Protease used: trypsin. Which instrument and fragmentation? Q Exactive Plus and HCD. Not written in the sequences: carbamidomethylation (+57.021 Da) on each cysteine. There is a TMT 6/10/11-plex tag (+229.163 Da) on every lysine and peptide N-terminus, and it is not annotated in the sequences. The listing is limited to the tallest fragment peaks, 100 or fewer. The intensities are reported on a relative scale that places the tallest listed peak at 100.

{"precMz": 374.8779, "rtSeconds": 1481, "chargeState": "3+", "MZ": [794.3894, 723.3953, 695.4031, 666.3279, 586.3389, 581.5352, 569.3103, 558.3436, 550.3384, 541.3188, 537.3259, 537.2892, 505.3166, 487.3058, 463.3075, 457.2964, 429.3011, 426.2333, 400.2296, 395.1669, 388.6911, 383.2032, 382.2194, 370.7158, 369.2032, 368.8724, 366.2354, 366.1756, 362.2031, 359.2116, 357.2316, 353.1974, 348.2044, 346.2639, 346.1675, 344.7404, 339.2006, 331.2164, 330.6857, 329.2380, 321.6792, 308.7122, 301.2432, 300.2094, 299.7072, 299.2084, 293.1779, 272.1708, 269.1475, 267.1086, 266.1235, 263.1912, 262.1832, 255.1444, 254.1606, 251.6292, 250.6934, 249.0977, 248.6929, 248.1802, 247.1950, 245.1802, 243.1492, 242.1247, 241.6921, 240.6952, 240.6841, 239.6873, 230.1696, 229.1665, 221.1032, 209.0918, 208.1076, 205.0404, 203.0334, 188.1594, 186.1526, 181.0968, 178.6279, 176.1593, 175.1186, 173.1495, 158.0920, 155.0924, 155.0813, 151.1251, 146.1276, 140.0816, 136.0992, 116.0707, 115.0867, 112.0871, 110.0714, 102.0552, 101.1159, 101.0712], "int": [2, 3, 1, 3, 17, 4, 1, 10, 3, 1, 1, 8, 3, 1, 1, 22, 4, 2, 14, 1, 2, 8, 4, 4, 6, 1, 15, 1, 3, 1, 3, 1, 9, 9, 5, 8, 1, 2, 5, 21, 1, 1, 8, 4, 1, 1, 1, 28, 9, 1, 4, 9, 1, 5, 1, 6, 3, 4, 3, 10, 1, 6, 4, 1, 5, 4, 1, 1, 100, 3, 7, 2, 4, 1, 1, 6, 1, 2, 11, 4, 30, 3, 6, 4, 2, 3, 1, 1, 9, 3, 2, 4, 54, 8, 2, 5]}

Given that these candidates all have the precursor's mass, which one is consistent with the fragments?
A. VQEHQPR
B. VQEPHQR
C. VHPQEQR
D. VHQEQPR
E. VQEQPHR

Candidate A, VQEHQPR. Count of matched b and y ions: 13 for A, 8 for B, 3 for C, 8 for D and 8 for E.

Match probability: 99%
What each peak is:
m/z 101.0712: Imm-Q
m/z 102.0552: Imm-E
m/z 110.0714: Imm-H
m/z 112.0871: Imm-R-NH3
m/z 158.0920: y_1-NH3
m/z 175.1186: y_1
m/z 230.1696: tag ion
m/z 249.0977: internal EH-H2O
m/z 254.1606: y_2-H2O
m/z 255.1444: y_2-NH3
m/z 266.1235: internal HQ
m/z 267.1086: internal EH
m/z 269.1475: y_4^2
m/z 272.1708: y_2
m/z 301.2432: a_1
m/z 329.2380: b_1
m/z 353.1974: b_4-H2O^2
m/z 362.2031: b_4^2
m/z 368.8724: p-H2O^3
m/z 369.2032: p-NH3^3
m/z 382.2194: y_3-H2O
m/z 383.2032: y_3-NH3
m/z 388.6911: y_6-H2O^2
m/z 395.1669: internal QEH
m/z 400.2296: y_3
m/z 426.2333: b_5^2
m/z 429.3011: a_2
m/z 457.2964: b_2
m/z 537.2892: y_4
m/z 558.3436: a_3
m/z 569.3103: b_3-NH3
m/z 586.3389: b_3
m/z 666.3279: y_5
m/z 695.4031: a_4
m/z 723.3953: b_4
m/z 794.3894: y_6